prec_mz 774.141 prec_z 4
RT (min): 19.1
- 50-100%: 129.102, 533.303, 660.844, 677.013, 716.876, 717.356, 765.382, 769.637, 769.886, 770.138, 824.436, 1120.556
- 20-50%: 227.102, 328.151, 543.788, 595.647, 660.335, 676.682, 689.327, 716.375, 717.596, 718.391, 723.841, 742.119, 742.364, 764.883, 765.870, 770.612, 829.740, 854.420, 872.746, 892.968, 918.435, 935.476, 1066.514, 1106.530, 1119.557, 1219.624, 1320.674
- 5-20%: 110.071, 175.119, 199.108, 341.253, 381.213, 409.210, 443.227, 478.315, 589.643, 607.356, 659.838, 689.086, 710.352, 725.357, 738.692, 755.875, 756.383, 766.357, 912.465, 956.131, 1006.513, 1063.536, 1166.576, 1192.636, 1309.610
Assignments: y4 (533.303); y15 2+ (824.436); y16 2+ (892.968); y16 3+ (595.647); y18 3+ (676.682); y20 3+ (738.692); y23 3+ (829.740); y24 3+ (872.746); y25 3+ (918.435); y26 3+ (956.131); y27 4+ (742.119); b3 (341.253); b4 (478.315); b5 (607.356); b10 (1066.514); b12 (1309.610); b13 2+ (723.841); b24 3+ (854.420); y1-H2O (129.102); precursor-H2O 4+ (769.637); precursor-NH3 4+ (769.886); immonium H (110.071); y18 3+ isotope (677.013); y27 4+ isotope (742.364); precursor-NH3 4+ isotope (770.138)
Best hit: KVIHEGTDADGWHTLTVRAEAGTDTREK (fairly high)
PTMs: none
Elemental formula: C131H209N41O46
Theoretical neutral mass: 3092.5275 Da
Backbone bonds with an ion: 10 of 27
Source protein: ABC transporter related (Amuc_0003, B2UL61)
Observed mass: 3092.535 Da

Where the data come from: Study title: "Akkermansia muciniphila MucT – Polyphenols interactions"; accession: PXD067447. The sample was sourced from Akkermansia muciniphila ATCC BAA-835. Recorded for this sample: strain: MucT (ATCC BAA-835); material: cells; medium: basal medium; treatment: vehicle control; time: 21 h. Digest: trypsin. Instrument used: Orbitrap Exploris 480. Fragmentation used: HCD.